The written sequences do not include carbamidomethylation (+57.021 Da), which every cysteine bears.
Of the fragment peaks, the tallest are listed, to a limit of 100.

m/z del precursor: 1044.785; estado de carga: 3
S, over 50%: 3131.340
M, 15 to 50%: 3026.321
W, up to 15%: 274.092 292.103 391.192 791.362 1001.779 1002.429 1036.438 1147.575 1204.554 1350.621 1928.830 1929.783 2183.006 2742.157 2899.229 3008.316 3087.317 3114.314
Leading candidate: TNTNVNCPIECFMPLDVQADREDSRE and a sodium ion in place of a proton (+21.982 Da), position not fixed by the fragments 0.40
Assigned peaks:
y3 391.19
y6 791.36
y10 1204.55
b23 2742.16
y24-H2O 2899.23

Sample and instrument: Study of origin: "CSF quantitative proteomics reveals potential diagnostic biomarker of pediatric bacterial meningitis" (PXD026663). The origin of the sample is Homo sapiens. Label-free proteomics of cerebrospinal fluid from children with bacterial meningitis, viral meningitis and non-infected hospital controls. The aim is to find proteins that distinguish bacterial meningitis from the other groups as diagnostic biomarkers. Sample details: material: cerebrospinal fluid. Proteolytic enzyme: trypsin. Run on Q Exactive. Charge deconvolution was applied to those fragments whose charge was readable.